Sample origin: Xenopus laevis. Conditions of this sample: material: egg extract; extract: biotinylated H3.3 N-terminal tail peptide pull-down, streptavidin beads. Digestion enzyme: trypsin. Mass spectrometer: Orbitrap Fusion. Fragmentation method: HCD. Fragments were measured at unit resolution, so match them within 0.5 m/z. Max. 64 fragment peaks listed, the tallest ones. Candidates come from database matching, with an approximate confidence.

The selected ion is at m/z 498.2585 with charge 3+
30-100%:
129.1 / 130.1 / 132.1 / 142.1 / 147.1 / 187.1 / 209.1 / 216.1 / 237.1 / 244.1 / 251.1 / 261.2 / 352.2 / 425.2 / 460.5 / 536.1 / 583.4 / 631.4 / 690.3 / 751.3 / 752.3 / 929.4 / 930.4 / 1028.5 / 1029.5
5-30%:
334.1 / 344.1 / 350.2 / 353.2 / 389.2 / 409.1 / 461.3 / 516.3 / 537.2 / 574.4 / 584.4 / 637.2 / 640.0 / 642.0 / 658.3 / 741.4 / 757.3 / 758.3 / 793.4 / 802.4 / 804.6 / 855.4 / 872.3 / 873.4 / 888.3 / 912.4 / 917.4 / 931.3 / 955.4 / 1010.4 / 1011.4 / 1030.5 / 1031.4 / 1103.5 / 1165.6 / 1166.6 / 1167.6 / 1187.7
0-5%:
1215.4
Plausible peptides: {"LTLHVGDGFQFMK": "firm"}
Theoretical neutral mass: 1491.7544 Da | Precursor mass error: -0.5 ppm | Cleavages seen: 11 of 12 | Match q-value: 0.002 | Protein: Spermidine synthase (srm.L, Q6NRP7) | Organism: Xenopus laevis | Measured neutral mass: 1491.754 Da | Residues whose order the peaks leave open: F9-Q10
Explained peaks: y1-H2O = 129.1; y1 = 147.1; a2 = 187.1; y3 = 425.2; y12+++ = 460.5; y10-H2O++ = 574.4; y10++ = 583.4; y11++ = 640.0; y12++ = 690.3; y6 = 757.3; y6 isotope = 758.3; b8 = 793.4; y7-NH3 = 855.4; y7 = 872.3; y7 isotope = 873.4; y8-NH3 or a9 = 912.4; y8 = 929.4; y8 isotope = 930.4; y9-H2O = 1010.4; y9-NH3 = 1011.4; y9 = 1028.5; y9 isotope = 1029.5; y10 = 1165.6; y10 isotope = 1166.6; b11 = 1215.4